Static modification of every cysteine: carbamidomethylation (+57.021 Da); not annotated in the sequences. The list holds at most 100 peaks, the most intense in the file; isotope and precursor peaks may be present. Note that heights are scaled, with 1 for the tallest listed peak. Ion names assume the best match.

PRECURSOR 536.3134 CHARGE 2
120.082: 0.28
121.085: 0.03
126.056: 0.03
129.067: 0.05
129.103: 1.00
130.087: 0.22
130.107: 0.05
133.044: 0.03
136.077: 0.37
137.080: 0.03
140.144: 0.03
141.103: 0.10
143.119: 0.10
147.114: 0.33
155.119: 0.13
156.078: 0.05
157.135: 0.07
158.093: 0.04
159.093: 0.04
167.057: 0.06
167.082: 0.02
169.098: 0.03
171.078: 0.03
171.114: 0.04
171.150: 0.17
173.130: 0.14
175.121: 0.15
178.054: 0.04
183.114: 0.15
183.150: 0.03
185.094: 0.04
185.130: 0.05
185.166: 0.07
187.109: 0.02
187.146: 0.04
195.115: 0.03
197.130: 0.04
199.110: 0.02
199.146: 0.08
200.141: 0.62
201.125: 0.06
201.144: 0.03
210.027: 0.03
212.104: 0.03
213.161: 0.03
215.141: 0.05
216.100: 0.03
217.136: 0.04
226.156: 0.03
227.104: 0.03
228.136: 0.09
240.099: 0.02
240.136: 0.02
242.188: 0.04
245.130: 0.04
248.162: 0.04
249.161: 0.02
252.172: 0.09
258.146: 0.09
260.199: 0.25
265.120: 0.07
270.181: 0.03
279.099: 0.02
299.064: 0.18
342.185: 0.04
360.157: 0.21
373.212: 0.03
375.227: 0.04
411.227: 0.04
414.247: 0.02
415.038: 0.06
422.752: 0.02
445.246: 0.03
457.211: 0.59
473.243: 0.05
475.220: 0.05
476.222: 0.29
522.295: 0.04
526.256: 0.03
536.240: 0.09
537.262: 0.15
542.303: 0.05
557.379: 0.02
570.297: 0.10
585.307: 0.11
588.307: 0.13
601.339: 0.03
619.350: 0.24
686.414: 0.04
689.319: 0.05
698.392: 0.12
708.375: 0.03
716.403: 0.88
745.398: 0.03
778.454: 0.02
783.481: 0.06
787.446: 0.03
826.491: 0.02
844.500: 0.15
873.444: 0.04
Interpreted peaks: 147.114 is y1 +K; 260.199 is y2 +L; 375.227 is y3 +D; 522.295 is y4 +F; 619.350 is y5 +P; 716.403 is y6 +P; 844.500 is y7 +K; 422.752 is y7 2+; 228.136 is b2 +NI; 129.103 is y1-H2O; 130.087 is y1-NH3; 242.188 is y2-H2O; 601.339 is y5-H2O; 698.392 is y6-H2O; 826.491 is y7-H2O; 200.141 is a2; 342.185 is int. PPF; 360.157 is int. PFD; 457.211 is int. PPFD; 473.243 is int. PFDL; 570.297 is int. PPFDL; 120.082 is immonium F; 121.085 is immonium F iso1; 130.107 is y1-H2O iso1; 201.144 is a2 iso1
Interpretation: NIKPPFDLK (confident)
Mods: none
Theoretical neutral mass: 1070.6124 Da
Cleavages seen: 7 of 8
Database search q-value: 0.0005
Source protein: FYN-binding protein 1 (FYB1, O15117)
Location: 423-431
Precursor neutral mass: 1070.612 Da
Residues the ladder does not order: N1-I2

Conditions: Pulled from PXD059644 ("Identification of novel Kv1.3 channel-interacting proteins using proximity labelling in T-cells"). The biological source of the sample is Homo sapiens. enzyme=trypsin. Instrument used: Q Exactive. Processing: isotope clusters collapsed and converted to charge 1; other peaks left as measured.